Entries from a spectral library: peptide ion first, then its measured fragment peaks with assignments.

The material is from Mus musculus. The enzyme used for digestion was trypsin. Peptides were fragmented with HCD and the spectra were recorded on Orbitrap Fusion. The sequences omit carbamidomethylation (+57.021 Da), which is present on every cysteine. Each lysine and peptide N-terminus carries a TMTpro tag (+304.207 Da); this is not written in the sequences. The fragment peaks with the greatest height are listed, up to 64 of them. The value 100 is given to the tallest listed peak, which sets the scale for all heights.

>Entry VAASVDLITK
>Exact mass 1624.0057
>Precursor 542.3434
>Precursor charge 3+
# m/e;Abund (%);assignment
136.076;1;
159.113;3;internal SV-CO
173.496;6;
173.506;2;
187.108;4;internal SV
199.180;3;
201.123;4;internal DL-CO
212.103;1;
215.103;7;internal VD
215.139;2;internal IT
229.119;2;internal DL
230.170;4;
233.180;2;
273.683;1;
302.135;9;internal SVD
303.201;2;
305.215;5;whole tag
307.692;1;
308.194;7;
317.199;4;
324.226;1;y3-H2O++
343.731;3;
357.728;8;
366.733;1;
373.172;2;internal ASVD
376.289;5;a1
388.289;2;
403.281;2;
404.284;19;b1
415.242;3;
424.246;1;
444.210;1;
450.319;2;
451.321;31;y1
475.322;16;b2
508.344;1;
518.364;2;a3
531.384;1;
534.359;2;y2-H2O
545.357;2;
546.359;26;b3
551.367;6;
552.369;78;y2
562.353;2;
564.406;1;
605.396;2;a4
614.378;2;
615.380;23;b4-H2O
632.389;3;
633.391;35;b4
647.443;2;y3-H2O
665.454;16;y3
704.462;1;a5
714.448;3;b5-H2O
732.460;5;b5
778.538;2;y4
829.477;1;b6-H2O
846.485;8;
847.487;100;b6
893.564;2;y5
932.577;3;a7
959.575;1;
960.571;18;b7
Probability correct: 99%

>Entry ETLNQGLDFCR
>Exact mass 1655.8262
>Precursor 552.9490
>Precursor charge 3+
# m/e;Abund (%);assignment
101.071;17;immonium Q
110.071;14;
120.081;18;immonium F
136.076;16;
149.542;8;
149.550;20;
149.561;41;
149.571;31;
149.581;21;
149.590;13;
149.599;7;
158.093;10;y1-NH3
173.496;7;
173.503;9;
175.119;54;y1
226.082;8;
230.171;14;
279.098;9;
305.215;21;whole tag
318.123;14;y2-NH3
335.150;11;y2
376.254;11;
388.289;10;
434.259;38;b1
439.203;9;y7-H2O++
451.321;43;
474.259;8;
482.219;67;y3
487.712;8;
507.312;8;a2
517.297;38;b2-H2O
535.306;100;b2
548.375;10;
580.365;8;
597.246;60;y4
598.390;8;
603.379;21;
630.380;12;b3-H2O
648.390;41;b3
710.329;20;y5
716.458;13;
734.437;8;a4
747.444;11;
747.941;26;
750.449;10;
750.949;19;
761.439;14;
762.434;20;b4
767.350;73;y6
817.510;9;
878.383;19;y7-NH3
895.414;10;y7
942.572;13;
943.570;41;
944.570;44;
946.579;15;
947.582;22;
949.586;39;
992.420;8;y8-NH3
1009.454;11;y8
1333.736;16;
1335.736;12;
1339.760;10;
1345.766;8;
Probability correct: 99%

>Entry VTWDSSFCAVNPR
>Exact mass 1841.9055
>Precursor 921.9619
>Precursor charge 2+
# m/e;Abund (%);assignment
102.439;4;
102.442;4;
112.087;3;immonium R-NH3
120.081;5;immonium F
140.082;4;
162.026;3;
173.496;28;
173.505;8;
175.119;8;y1
185.203;4;
230.170;7;
232.177;4;
242.114;4;
255.145;21;y2-NH3
269.867;4;
272.172;23;y2
288.135;6;internal TW
291.583;3;
303.016;4;
304.213;4;
305.216;25;whole tag
369.189;17;y3-NH3
376.289;25;a1
379.141;5;internal FCA
386.215;10;y3
404.284;52;b1
451.320;7;
477.243;5;
485.284;7;y4
505.332;13;b2
512.542;4;
547.371;6;
556.320;8;y5
676.442;5;
691.410;6;b3
716.350;5;y6
806.438;20;b4
863.422;6;y7
893.470;6;b5
912.958;9;p-H2O++
950.452;10;y8
962.495;6;b6-H2O
980.494;8;b6
1019.474;7;y9-H2O
1037.483;100;y9
1109.572;5;b7-H2O
1127.580;7;b7
1152.509;18;y10
1222.518;4;
1287.607;6;b8
1338.585;16;y11
1357.981;4;
1358.640;9;b9
1395.607;4;
1439.634;49;y12
1538.711;5;
1611.745;4;
1613.740;6;
1669.765;4;
1680.781;27;
1681.776;38;
1684.781;17;
1685.784;25;
1687.792;34;
Probability correct: 99%